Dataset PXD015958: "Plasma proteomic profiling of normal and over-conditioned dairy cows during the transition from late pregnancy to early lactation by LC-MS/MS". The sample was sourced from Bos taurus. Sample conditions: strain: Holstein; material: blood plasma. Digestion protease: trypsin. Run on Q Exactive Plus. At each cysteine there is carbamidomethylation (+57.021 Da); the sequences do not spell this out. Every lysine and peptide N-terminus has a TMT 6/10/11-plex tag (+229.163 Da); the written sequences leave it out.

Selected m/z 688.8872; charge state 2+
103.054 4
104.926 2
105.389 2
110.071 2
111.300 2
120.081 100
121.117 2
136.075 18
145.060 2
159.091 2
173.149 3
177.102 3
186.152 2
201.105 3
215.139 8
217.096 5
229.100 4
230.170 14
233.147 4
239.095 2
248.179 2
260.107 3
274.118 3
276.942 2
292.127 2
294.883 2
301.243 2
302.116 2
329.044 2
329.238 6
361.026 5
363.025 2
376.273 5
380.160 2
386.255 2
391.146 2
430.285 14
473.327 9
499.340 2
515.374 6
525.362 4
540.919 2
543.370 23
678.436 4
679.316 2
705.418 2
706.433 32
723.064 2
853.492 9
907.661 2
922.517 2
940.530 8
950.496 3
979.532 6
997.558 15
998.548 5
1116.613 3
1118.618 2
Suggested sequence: VTIYFSGFLT
How sure: 99%
Chemical formula: C65[13C]4H102N11[15N]O17
Error: +0.6 ppm
Bond coverage: 8 of 9
Protein: Protein HP-20 homolog (Q2KIT0)
Residues: 182-191
Fragment assignments:
| m/z | ion |
|---|---|
| 120.08 | imm F |
| 136.08 | imm Y |
| 145.06 | internal SG |
| 215.14 | y(2)-H2O |
| 230.17 | cleaved tag |
| 233.15 | y(2) |
| 274.12 | internal FSG-H2O |
| 292.13 | internal FSG |
| 301.24 | a(1) |
| 329.24 | b(1) |
| 430.29 | b(2) |
| 515.37 | a(3) |
| 525.36 | b(3)-H2O |
| 543.37 | b(3) |
| 678.44 | a(4) |
| 706.43 | b(4) |
| 853.49 | b(5) |
| 922.52 | b(6)-H2O |
| 940.53 | b(6) |
| 979.53 | b(7)-H2O |
| 997.56 | b(7) |